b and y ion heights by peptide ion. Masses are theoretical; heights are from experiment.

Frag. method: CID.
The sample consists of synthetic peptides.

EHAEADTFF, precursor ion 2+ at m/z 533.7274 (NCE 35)
166.086=41 (y1)
234.098=1 (b4²⁺)
267.109=2 (b2)
269.616=1 (b5²⁺)
313.155=39 (y2)
327.130=3 (b6²⁺)
338.146=1 (b3)
377.654=5 (b7²⁺)
414.202=9 (y3)
451.188=57 (b8²⁺)
467.188=6 (b4)
469.206=4 (y8²⁺)
538.226=1 (b5)
600.266=3 (y5)
653.253=9 (b6)
729.309=1 (y6)
754.300=41 (b7)
800.346=1 (y7)
901.369=100 (b8)
937.405=1 (y8)

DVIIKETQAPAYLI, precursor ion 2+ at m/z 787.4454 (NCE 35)
245.186=4 (y2)
328.187=7 (b3)
400.232=1 (b7²⁺)
408.249=3 (y3)
441.271=7 (b4)
464.261=1 (b8²⁺)
479.286=1 (y4)
548.306=1 (b10²⁺)
567.314=1 (y10²⁺)
569.366=3 (b5)
576.339=74 (y5)
583.824=8 (b11²⁺)
623.856=2 (y11²⁺)
647.376=59 (y6)
665.356=46 (b12²⁺)
680.398=6 (y12²⁺)
698.408=5 (b6)
721.898=100 (b13²⁺)
729.932=23 (y13²⁺)
775.435=7 (y7)
799.456=6 (b7)
876.483=3 (y8)
927.515=65 (b8)
998.552=90 (b9)
1005.525=6 (y9)
1095.604=1 (b10)
1133.620=9 (y10)
1166.642=16 (b11)
1246.704=5 (y11)
1329.705=22 (b12)
1359.788=1 (y12)
1442.789=1 (b13)

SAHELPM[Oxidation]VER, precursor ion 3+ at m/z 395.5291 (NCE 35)
159.076=1 (b2)
175.119=9 (y1)
202.119=3 (y3²⁺)
213.093=4 (b4²⁺)
296.135=2 (b3)
304.162=21 (y2)
318.161=22 (b6²⁺)
324.163=100 (y5²⁺)
380.705=3 (y6²⁺)
391.679=1 (b7²⁺)
403.230=38 (y3)
425.178=4 (b4)
441.213=9 (b8²⁺)
445.226=1 (y7²⁺)
505.734=2 (b9²⁺)
513.755=4 (y8²⁺)
538.262=37 (b5)
549.274=2 (y9²⁺)
550.265=14 (y4)
635.315=1 (b6)
647.318=3 (y5)
760.402=1 (y6)
782.350=3 (b7)
881.419=1 (b8)

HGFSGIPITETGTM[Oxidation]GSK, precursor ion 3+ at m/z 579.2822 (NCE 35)
195.088=1 (b2)
215.098=2 (b4²⁺)
234.145=2 (y2)
270.128=8 (y5²⁺)
291.166=7 (y3)
300.150=2 (b6²⁺)
342.156=3 (b3)
348.677=30 (b7²⁺)
349.163=30 (y7²⁺)
405.219=14 (b8²⁺)
413.684=10 (y8²⁺)
429.188=2 (b4)
438.202=8 (y4)
455.743=32 (b9²⁺)
464.208=26 (y9²⁺)
486.210=9 (b5)
520.264=11 (b10²⁺)
520.750=11 (y10²⁺)
539.249=13 (y5)
569.276=100 (y11²⁺)
570.788=71 (b11²⁺)
596.271=33 (y6)
599.294=81 (b6)
599.299=81 (b12²⁺)
625.818=3 (y12²⁺)
649.822=3 (b13²⁺)
654.329=4 (y13²⁺)
696.346=4 (b7)
697.319=28 (y7)
723.340=16 (b14²⁺)
751.851=7 (b15²⁺)
771.379=2 (y15²⁺)
795.367=20 (b16²⁺)
809.430=24 (b8)
826.361=12 (y8)
910.478=8 (b9)
927.409=15 (y9)
1039.521=4 (b10)
1040.493=2 (y10)
1137.546=1 (y11)
1140.568=1 (b11)
1197.590=1 (b12)
1250.630=1 (y12)
1307.651=1 (y13)

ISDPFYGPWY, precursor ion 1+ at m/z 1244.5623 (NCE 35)
368.160=2 (y2)
413.203=1 (b4)
465.213=24 (y3)
522.235=28 (y4)
560.271=2 (b5)
685.298=43 (y5)
723.335=42 (b6)
780.356=53 (b7)
832.366=3 (y6)
877.409=4 (b8)
929.419=100 (y7)
1044.446=25 (y8)
1063.488=81 (b9)
1131.478=2 (y9)

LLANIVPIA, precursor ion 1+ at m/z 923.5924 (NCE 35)
298.213=1 (b3)
300.192=3 (y3)
399.260=5 (y4)
412.255=5 (b4)
512.344=1 (y5)
525.340=9 (b5)
624.408=100 (b6)
626.387=1 (y6)
697.424=1 (y7)
721.461=3 (b7)
810.508=1 (y8)
834.545=16 (b8)

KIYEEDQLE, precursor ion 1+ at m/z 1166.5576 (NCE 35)
389.203=1 (y3)
405.250=1 (b3)
504.230=1 (y4)
534.292=4 (b4)
633.273=1 (y5)
663.335=10 (b5)
762.315=3 (y6)
778.362=50 (b6)
906.420=26 (b7)
925.379=6 (y7)
1019.504=100 (b8)
1038.463=3 (y8)

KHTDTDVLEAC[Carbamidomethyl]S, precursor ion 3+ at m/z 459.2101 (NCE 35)
184.108=1 (b3²⁺)
241.622=1 (b4²⁺)
266.081=3 (y2)
266.161=3 (b2)
292.145=1 (b5²⁺)
337.118=2 (y3)
349.659=2 (b6²⁺)
367.209=1 (b3)
399.193=6 (b7²⁺)
455.735=1 (b8²⁺)
466.160=1 (y4)
482.236=1 (b4)
520.256=9 (b9²⁺)
555.775=17 (b10²⁺)
579.244=3 (y5)
583.283=3 (b5)
624.264=2 (y11²⁺)
635.790=100 (b11²⁺)
678.313=1 (y6)
698.310=1 (b6)
793.340=1 (y7)
797.379=1 (b7)
894.387=1 (y8)
910.463=1 (b8)
1009.414=1 (y9)
1039.505=1 (b9)
1110.462=1 (y10)
1110.543=1 (b10)

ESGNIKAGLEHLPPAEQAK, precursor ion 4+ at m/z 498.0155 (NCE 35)
147.113=1 (y1)
173.608=1 (y3²⁺)
217.082=2 (b2)
218.150=1 (y2)
238.129=3 (y4²⁺)
274.103=7 (b3)
315.166=1 (b6²⁺)
322.174=7 (y6²⁺)
330.850=1 (y9³⁺)
346.208=11 (y3)
370.701=66 (y7²⁺)
379.196=1 (b8²⁺)
379.528=1 (b11³⁺)
388.146=7 (b4)
411.559=10 (y11³⁺)
417.223=5 (b12³⁺)
427.243=9 (y8²⁺)
430.566=10 (y12³⁺)
449.574=2 (b13³⁺)
454.245=16 (y13³⁺)
475.251=57 (y4)
501.230=1 (b5)
534.638=80 (y15³⁺)
546.288=34 (y5)
548.618=3 (b16³⁺)
560.293=23 (y10²⁺)
568.788=3 (b11²⁺)
572.653=9 (y16³⁺)
591.660=52 (y17³⁺)
614.983=4 (b18³⁺)
616.835=100 (y11²⁺)
620.671=3 (y18³⁺)
625.330=18 (b12²⁺)
629.325=2 (b6)
643.341=28 (y6)
645.346=51 (y12²⁺)
680.865=44 (y13²⁺)
700.362=1 (b7)
722.383=1 (b14²⁺)
740.394=18 (y7)
757.384=1 (b8)
822.423=1 (b16²⁺)
853.478=1 (y8)
858.476=1 (y16²⁺)
870.468=1 (b9)
930.502=1 (y18²⁺)
999.511=2 (b10)
1232.663=1 (y11)

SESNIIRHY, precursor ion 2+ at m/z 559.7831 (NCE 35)
182.081=9 (y1)
217.082=13 (b2)
294.666=1 (y4²⁺)
304.114=5 (b3)
319.140=21 (y2)
351.208=1 (y5²⁺)
408.230=8 (y6²⁺)
418.157=6 (b4)
451.746=100 (y7²⁺)
469.246=87 (b8²⁺)
475.241=39 (y3)
516.267=11 (y8²⁺)
531.241=49 (b5)
588.325=60 (y4)
644.325=4 (b6)
701.409=11 (y5)
800.426=32 (b7)
815.452=15 (y6)
902.484=20 (y7)
937.485=21 (b8)

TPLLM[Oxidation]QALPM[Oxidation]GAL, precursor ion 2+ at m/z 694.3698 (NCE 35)
199.108=1 (b2)
203.139=1 (y2)
260.160=1 (y3)
312.192=1 (b3)
407.196=1 (y4)
425.276=1 (b4)
504.249=89 (y5)
572.311=10 (b5)
617.333=10 (y6)
688.370=1 (y7)
700.370=1 (b6)
771.407=10 (b7)
816.428=3 (y8)
884.491=100 (b8)
963.464=2 (y9)
981.544=1 (b9)
1076.548=1 (y10)
1128.579=4 (b10)
1185.601=1 (b11)
1189.632=1 (y11)
1256.638=1 (b12)

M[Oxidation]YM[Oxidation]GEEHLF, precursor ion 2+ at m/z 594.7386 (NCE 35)
273.140=1 (y4²⁺)
279.170=18 (y2)
311.106=37 (b2)
366.172=3 (y6²⁺)
416.229=30 (y3)
439.689=13 (y7²⁺)
455.657=47 (b7²⁺)
458.141=42 (b3)
512.199=88 (b8²⁺)
515.163=3 (b4)
521.221=18 (y8²⁺)
545.272=36 (y4)
644.205=20 (b5)
674.314=8 (y5)
731.336=100 (y6)
773.248=13 (b6)
878.371=83 (y7)
910.307=31 (b7)
1023.391=6 (b8)
1041.435=6 (y8)

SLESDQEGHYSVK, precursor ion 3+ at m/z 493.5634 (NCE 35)
147.113=1 (y1)
167.110=1 (y3²⁺)
201.123=52 (b2)
246.181=1 (y2)
317.171=1 (y5²⁺)
330.166=8 (b3)
333.213=1 (y3)
345.682=2 (y6²⁺)
410.203=2 (y7²⁺)
417.198=2 (b4)
474.233=6 (y8²⁺)
496.277=1 (y4)
531.746=12 (y9²⁺)
532.225=12 (b5)
573.739=1 (b10²⁺)
575.262=100 (y10²⁺)
617.255=1 (b11²⁺)
633.336=1 (y5)
660.284=1 (b6)
666.789=1 (b12²⁺)
690.357=1 (y6)
789.326=1 (b7)
819.400=1 (y7)
947.458=1 (y8)
1233.502=1 (b11)

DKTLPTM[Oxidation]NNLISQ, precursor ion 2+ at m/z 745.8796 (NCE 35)
234.108=22 (y2)
244.129=3 (b2)
345.177=2 (b3)
347.193=4 (y3)
402.202=1 (b7²⁺)
458.261=40 (b4)
459.223=7 (b8²⁺)
460.277=2 (y4)
516.245=1 (b9²⁺)
555.314=1 (b5)
572.787=5 (b10²⁺)
574.320=2 (y5)
629.329=7 (b11²⁺)
656.361=3 (b6)
672.845=17 (b12²⁺)
688.362=8 (y6)
688.366=8 (y12²⁺)
803.397=6 (b7)
835.398=3 (y7)
917.440=3 (b8)
936.445=3 (y8)
1031.483=4 (b9)
1033.498=100 (y9)
1144.567=17 (b10)
1146.582=5 (y10)
1247.630=4 (y11)
1257.651=87 (b11)
1344.683=17 (b12)
1375.725=1 (y12)